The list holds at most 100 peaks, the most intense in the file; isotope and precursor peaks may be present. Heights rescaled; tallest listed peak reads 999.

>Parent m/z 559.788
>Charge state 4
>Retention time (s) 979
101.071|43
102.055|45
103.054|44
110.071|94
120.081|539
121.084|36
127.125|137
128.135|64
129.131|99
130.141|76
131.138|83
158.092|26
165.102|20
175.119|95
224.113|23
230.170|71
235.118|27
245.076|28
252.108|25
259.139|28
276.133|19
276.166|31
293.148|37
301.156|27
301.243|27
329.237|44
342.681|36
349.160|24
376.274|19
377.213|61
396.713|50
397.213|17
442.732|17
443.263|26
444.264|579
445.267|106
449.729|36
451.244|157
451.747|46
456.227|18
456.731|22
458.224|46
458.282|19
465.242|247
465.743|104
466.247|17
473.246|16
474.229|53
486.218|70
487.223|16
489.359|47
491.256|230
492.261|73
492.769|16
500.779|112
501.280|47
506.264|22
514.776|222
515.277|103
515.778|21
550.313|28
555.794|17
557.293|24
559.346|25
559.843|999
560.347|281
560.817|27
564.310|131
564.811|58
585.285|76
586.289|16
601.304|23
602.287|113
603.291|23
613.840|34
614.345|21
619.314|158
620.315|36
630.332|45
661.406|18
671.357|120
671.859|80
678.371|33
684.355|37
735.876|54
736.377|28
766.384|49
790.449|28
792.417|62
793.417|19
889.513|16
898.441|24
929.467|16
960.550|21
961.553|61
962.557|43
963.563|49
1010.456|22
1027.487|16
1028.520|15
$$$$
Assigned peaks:
  101.07 imm(Q)
  102.06 imm(E)
  110.07 imm(H)
  120.08 imm(F)
  121.08 imm(F) isotope
  127.13 reporter ion
  128.14 reporter ion
  129.13 reporter ion
  130.14 reporter ion
  131.14 reporter ion
  158.09 y1-NH3
  175.12 y1
  224.11 int(HN-CO)
  230.17 whole tag
  235.12 int(PH)
  245.08 int(DE)
  252.11 int(HN)
  259.14 y2-NH3
  276.13 int(FQ)
  276.17 y2
  301.16 y5-H2O++
  301.24 a1
  329.24 b1
  349.16 int(PHN)
  377.21 y3
  396.71 b5++
  397.21 b5++ isotope
  444.26 b2
  445.27 b2 isotope
  456.73 b6-NH3++
  465.24 b6++
  465.74 b6++ isotope
  466.25 b6++ 2nd isotope
  473.25 y4-H2O
  474.23 y4-NH3
  486.22 int(PHNH)
  487.22 int(PHNH) isotope
  491.26 y4
  492.26 y4 isotope
  506.26 b7-NH3++
  514.78 b7++
  515.28 b7++ isotope
  515.78 b7++ 2nd isotope
  555.79 b8-NH3++
  564.31 b8++
  564.81 b8++ isotope
  585.29 int(PHNHV)
  586.29 int(PHNHV) isotope
  601.30 y5-H2O
  602.29 y5-NH3
  603.29 y5-NH3 isotope
  613.84 b9++
  614.35 b9++ isotope
  619.31 y5
  620.32 y5 isotope
  671.36 b10++
  671.86 b10++ isotope
  678.37 b4
  684.36 int(PHNHVV)
  735.88 b11++
  736.38 b11++ isotope
  766.38 y6
  792.42 b5
  793.42 b5 isotope
  929.47 b6
  1010.46 y8
Top candidate: [TMT6plex]-VDPHNHVVVDEFQNTTR (99%)
Modified residues: a TMT 6/10/11-plex tag on the N-terminus; Chemical formula: C94[13C]4H151N28[15N]O31; Calculated mass: 2235.1235 Da; Explained intensity: 67%; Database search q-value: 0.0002; Neutral mass: 2235.123 Da; Residues the ladder does not order: P3-H4

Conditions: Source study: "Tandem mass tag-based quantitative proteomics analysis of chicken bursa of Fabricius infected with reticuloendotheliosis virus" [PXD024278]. Species sampled: Gallus gallus. Sample details: strain: specific-pathogen-free chicken; material: bursa of Fabricius; fraction: 5. Proteolytic enzyme: trypsin. Mass spectrometer Q Exactive Plus, fragmentation HCD.